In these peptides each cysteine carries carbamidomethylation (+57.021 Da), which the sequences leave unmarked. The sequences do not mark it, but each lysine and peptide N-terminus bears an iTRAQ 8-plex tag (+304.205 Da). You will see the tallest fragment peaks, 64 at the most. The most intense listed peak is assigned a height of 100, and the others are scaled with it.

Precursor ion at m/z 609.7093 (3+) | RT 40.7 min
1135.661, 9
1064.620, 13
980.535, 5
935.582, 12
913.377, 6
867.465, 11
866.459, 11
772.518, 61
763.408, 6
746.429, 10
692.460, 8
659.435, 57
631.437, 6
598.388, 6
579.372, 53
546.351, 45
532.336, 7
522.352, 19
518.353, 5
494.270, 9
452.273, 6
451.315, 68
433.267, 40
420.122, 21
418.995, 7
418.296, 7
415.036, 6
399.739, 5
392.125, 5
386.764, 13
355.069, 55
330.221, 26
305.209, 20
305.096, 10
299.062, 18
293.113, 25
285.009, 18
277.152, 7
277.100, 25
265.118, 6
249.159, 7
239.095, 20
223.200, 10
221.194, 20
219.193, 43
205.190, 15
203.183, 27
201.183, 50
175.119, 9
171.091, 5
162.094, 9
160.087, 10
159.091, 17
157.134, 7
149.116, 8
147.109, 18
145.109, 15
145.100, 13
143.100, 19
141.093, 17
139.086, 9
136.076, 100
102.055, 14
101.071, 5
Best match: QILLYEALGAK
How sure: 0.99
Elemental formula: C71[13C]14H143N19[15N]2O22
Theoretical neutral mass: 1826.1127 Da
Bond coverage: 10 of 10
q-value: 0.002
Precursor neutral mass: 1826.106 Da
Order not fixed by the main ion series: none
Identified fragments:
* 451.315 = y1
* 522.352 = y2
* 579.372 = y3
* 692.460 = y4
* 433.267 = b1
* 546.351 = b2
* 659.435 = b3
* 772.518 = b4
* 935.582 = b5
* 1064.620 = b6
* 1135.661 = b7
* 518.353 = a2
* 631.437 = a3
* 249.159 = internal LY-CO
* 265.118 = internal YE-CO
* 277.152 = internal LY
* 293.113 = internal YE
* 101.071 = imm(Q)
* 102.055 = imm(E)
* 136.076 = imm(Y)
* 305.209 = whole tag

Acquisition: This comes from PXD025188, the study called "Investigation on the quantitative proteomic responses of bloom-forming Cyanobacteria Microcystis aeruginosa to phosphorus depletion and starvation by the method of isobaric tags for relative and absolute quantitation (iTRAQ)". Source species: Microcystis aeruginosa. Experimental condition: strain: FACHB-905; material: cells; medium: BG-11 with varied phosphorus; time: 7 days; mixed conditions: phosphorus 5.4 mg/L (2 replicates), 0.054 mg/L (3 replicates), 0 mg/L (3 replicates); fraction: SCX fraction 6. Peptides were produced with trypsin as the protease. Recorded with HCD fragmentation (instrument: Q Exactive HF).